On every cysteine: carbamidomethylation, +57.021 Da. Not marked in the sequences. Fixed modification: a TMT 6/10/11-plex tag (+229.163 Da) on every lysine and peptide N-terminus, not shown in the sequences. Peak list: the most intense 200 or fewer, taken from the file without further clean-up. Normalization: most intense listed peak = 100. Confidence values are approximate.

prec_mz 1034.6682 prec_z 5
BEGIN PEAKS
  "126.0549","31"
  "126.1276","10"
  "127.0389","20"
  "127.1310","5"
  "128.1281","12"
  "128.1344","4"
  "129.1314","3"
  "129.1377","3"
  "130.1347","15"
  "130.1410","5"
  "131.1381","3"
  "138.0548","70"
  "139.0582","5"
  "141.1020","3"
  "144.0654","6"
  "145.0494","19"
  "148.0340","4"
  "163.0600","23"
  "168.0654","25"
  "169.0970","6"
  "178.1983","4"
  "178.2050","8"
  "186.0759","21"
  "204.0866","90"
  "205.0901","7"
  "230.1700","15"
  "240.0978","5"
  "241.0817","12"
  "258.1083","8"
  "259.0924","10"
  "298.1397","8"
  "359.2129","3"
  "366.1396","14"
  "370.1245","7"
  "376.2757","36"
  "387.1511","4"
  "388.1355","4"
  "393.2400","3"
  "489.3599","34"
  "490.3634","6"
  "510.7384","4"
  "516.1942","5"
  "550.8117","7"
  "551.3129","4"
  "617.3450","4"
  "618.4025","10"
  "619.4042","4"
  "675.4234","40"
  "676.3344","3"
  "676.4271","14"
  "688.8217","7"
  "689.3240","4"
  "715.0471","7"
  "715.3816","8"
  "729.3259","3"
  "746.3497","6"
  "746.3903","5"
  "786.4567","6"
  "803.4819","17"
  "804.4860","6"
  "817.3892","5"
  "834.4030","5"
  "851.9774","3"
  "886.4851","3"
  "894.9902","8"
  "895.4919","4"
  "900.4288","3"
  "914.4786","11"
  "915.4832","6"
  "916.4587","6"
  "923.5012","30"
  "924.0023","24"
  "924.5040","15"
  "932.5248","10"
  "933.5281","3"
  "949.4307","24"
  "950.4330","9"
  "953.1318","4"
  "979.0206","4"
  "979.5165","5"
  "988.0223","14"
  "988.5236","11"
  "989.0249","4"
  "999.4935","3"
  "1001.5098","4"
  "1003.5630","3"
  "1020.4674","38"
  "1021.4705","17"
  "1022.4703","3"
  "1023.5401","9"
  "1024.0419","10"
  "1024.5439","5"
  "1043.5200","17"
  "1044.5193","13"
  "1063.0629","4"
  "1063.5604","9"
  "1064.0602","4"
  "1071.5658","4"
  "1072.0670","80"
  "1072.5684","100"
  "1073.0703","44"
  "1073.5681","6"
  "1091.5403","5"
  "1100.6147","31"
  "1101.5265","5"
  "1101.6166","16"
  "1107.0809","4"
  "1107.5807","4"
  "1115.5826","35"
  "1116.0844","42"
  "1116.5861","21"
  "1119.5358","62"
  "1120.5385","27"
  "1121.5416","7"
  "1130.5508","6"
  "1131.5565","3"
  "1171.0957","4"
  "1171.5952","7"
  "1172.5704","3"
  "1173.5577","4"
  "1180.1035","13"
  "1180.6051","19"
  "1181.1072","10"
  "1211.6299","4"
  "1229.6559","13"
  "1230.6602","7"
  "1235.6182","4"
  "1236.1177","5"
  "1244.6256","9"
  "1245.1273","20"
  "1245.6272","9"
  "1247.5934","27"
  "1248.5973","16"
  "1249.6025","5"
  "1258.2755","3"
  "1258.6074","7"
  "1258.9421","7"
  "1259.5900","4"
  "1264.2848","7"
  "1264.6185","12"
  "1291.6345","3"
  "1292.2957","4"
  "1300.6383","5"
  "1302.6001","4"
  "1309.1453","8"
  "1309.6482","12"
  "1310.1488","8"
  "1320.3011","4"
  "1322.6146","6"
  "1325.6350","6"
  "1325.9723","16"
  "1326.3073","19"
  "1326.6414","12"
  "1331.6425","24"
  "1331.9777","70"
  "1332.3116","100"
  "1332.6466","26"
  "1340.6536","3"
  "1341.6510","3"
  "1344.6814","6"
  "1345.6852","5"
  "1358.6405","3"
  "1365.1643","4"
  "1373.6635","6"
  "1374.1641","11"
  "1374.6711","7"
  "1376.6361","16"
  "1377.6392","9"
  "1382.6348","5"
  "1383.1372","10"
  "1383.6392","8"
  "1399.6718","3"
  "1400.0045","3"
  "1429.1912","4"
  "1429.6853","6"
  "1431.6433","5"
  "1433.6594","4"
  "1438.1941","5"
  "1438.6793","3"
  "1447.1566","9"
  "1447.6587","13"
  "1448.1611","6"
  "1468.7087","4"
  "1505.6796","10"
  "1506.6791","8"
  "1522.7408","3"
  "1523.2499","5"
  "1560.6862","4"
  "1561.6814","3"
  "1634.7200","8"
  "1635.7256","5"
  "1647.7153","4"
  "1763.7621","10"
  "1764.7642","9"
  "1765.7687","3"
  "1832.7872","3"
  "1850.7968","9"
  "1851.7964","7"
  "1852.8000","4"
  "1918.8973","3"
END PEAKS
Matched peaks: nothing assigned
ID: not identified

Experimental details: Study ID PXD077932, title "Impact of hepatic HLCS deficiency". Organism: Mus musculus. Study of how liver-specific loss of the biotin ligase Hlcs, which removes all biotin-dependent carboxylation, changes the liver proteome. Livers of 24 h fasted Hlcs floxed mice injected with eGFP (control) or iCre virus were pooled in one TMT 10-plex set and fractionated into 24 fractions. Experimental condition: run type: fraction series; material: liver; genotype: Hlcs floxed; time: 24 h fasted; tmt mix: eGFP-injected control and iCre-injected Hlcs liver knockout; fraction: 14. Digestion enzyme: trypsin. MS2 spectra: HCD, acquired on Orbitrap Fusion Lumos.